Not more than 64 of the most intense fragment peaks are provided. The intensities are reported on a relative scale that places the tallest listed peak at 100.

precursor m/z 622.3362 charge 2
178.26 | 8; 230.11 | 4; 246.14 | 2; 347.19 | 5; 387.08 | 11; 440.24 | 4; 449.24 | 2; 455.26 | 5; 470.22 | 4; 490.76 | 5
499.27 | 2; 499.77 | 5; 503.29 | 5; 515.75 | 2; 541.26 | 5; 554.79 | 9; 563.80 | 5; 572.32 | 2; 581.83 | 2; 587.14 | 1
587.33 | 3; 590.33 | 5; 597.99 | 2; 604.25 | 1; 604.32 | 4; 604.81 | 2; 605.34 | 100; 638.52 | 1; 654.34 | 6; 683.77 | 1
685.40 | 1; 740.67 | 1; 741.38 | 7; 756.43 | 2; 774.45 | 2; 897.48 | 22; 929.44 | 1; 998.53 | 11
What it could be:
#1 [Acetyl]-AEQVALSRTQV	high, 99%
Theoretical neutral mass: 1242.6568 Da
Precursor mass error: +0.8 ppm
Explained intensity: 44%
Cleavages seen: 7 of 10
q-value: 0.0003
Taxon: Homo sapiens
Observed mass: 1242.658 Da
Order not shown by the fragments: A1-V4
Ion assignments: 230.11 int(TQ), 246.14 y2, 347.19 y3, 440.24 b8-H2O 2+, 449.24 b8 2+, 470.22 b4, 490.76 b9-H2O 2+, 499.77 b9 2+, 503.29 y4, 541.26 b5, 554.79 b10-H2O 2+, 563.80 b10 2+, 572.32 y5-H2O, 590.33 y5, 654.34 b6, 685.40 y6-H2O, 741.38 b7, 756.43 y7-H2O, 774.45 y7, 897.48 b8, 998.53 b9

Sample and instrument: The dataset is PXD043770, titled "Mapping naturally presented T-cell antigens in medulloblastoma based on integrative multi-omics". Taxon: Homo sapiens. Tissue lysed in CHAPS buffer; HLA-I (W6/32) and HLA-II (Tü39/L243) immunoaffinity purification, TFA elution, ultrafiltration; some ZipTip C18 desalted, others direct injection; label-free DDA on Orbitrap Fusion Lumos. Experimental condition: material: brain tumor tissue; clinical group: medulloblastoma; extract: HLA class I immunoprecipitation (W6/32). Enzyme field: none; sample not digested. These are CID spectra acquired on Orbitrap Fusion Lumos.